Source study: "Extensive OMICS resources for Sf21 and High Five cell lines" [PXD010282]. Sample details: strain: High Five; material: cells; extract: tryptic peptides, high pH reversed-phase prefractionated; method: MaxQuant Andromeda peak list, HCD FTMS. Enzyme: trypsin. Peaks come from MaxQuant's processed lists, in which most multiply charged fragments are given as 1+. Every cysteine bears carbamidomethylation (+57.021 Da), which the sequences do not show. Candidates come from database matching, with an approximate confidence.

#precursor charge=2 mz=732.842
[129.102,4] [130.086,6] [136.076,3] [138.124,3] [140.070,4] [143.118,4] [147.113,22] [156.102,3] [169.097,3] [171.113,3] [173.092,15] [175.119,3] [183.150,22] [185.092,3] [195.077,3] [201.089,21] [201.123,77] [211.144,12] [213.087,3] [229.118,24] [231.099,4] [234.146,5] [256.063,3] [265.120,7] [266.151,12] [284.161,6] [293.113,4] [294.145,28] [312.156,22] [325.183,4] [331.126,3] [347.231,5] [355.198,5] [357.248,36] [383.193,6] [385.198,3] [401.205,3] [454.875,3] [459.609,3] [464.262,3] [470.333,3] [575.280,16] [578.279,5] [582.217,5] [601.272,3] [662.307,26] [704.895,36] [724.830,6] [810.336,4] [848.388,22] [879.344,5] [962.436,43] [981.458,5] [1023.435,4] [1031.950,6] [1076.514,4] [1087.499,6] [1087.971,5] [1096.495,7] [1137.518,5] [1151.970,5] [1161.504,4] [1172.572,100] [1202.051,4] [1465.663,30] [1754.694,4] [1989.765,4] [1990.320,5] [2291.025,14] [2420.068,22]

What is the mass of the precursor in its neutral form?
It is 1463.669 Da, since (m/z − 1.00728) × 2 gives that value.

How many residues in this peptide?
12 residues.

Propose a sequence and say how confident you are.
YEPLNWSPTSDR
P(correct): 0.99
Other contenders: nothing close

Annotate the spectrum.
175.12 → y1
575.28 → y5
662.31 → y6
848.39 → y7
962.44 → y8
1172.57 → y10
293.11 → b2
578.28 → y10-NH3²⁺
265.12 → a2
136.08 → immonium Y

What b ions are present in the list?
b2.

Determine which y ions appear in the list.
y1, y5, y6, y7, y8 and y10.